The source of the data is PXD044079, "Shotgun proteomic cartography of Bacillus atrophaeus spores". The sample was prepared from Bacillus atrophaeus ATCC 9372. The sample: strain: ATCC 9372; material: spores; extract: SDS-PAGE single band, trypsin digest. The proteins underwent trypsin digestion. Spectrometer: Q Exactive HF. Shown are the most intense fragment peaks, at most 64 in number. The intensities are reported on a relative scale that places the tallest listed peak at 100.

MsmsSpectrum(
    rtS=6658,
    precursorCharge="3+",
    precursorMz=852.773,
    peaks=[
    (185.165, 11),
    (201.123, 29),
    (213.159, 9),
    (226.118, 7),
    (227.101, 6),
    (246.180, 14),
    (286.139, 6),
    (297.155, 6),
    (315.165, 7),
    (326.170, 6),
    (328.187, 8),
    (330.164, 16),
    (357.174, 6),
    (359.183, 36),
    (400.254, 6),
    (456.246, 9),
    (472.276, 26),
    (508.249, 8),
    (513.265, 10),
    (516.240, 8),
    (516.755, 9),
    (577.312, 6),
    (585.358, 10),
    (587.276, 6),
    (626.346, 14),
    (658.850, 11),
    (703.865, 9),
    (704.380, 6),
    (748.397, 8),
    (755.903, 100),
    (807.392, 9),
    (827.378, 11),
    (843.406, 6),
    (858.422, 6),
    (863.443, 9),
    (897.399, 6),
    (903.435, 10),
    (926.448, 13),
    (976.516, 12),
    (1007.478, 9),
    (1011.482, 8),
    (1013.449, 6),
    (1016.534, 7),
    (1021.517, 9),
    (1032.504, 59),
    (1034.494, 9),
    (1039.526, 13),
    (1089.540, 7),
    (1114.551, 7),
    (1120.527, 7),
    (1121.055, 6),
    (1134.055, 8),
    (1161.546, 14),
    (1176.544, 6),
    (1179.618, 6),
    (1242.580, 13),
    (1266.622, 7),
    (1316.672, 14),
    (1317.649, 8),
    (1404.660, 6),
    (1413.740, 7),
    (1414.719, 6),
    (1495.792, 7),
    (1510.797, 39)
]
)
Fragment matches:
* 201.123 = b2
* 246.180 = y2
* 326.170 = int PEV
* 330.164 = b3
* 472.276 = y4
* 516.240 = b4
* 585.358 = y5
* 587.276 = b5
* 658.850 = y11^2
* 755.903 = y13^2
* 976.516 = y18-H2O^2
* 1413.740 = y12
* 1510.797 = y13
Peptide candidates:
- SLEWATSSAIPPHYNFAVLPEVK	99%
Intensity explained: 36%
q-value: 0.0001
Protein match: Quinol oxidase subunit 1 (BATR1942_17000, A0ABN3ZGD9)
Residues the ladder does not order: S1-L2, T6-I10, H13-V18, P20-E21, V22-K23